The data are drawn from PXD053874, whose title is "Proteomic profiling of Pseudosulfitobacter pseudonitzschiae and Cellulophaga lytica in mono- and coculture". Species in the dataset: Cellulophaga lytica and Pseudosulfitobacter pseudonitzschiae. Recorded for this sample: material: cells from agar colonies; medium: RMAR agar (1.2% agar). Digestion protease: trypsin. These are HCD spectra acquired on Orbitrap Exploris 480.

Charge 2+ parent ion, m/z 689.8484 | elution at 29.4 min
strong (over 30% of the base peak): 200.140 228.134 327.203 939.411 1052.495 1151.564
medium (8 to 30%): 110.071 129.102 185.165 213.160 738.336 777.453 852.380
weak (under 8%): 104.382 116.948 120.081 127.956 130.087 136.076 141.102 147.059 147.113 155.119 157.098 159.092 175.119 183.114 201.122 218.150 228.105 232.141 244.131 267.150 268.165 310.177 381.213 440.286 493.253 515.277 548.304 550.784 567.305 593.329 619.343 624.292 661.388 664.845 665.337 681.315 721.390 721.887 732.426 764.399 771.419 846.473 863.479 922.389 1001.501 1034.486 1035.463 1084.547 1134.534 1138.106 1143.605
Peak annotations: 175.119 is y(1) | 232.141 is y(2) | 493.253 is y(4) | 624.292 is y(5) | 681.315 is y(6) | 738.336 is y(7) | 852.380 is y(8) | 939.411 is y(9) | 1052.495 is y(10) | 1151.564 is y(11) | 228.134 is b(2) | 327.203 is b(3) | 440.286 is b(4) | 922.389 is y(9)-NH3 | 1034.486 is y(10)-H2O | 1035.463 is y(10)-NH3 | 1134.534 is y(11)-NH3 | 310.177 is b(3)-NH3 | 200.140 is a(2) | 183.114 is int(IS-H2O) | 185.165 is int(IV-CO) | 201.122 is int(IS) | 213.160 is int(IV) | 120.081 is immonium F
Interpretation: NIVISNGGMNFGR (confidence 99%)
Modified residues: none
Theoretical neutral mass: 1377.6823 Da
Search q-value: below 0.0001
Protein: Conserved repeat domain protein (Celly_3091, F0RDG6)
Location: 237-249
Protein's organism: Cellulophaga lytica
Measured neutral mass: 1377.682 Da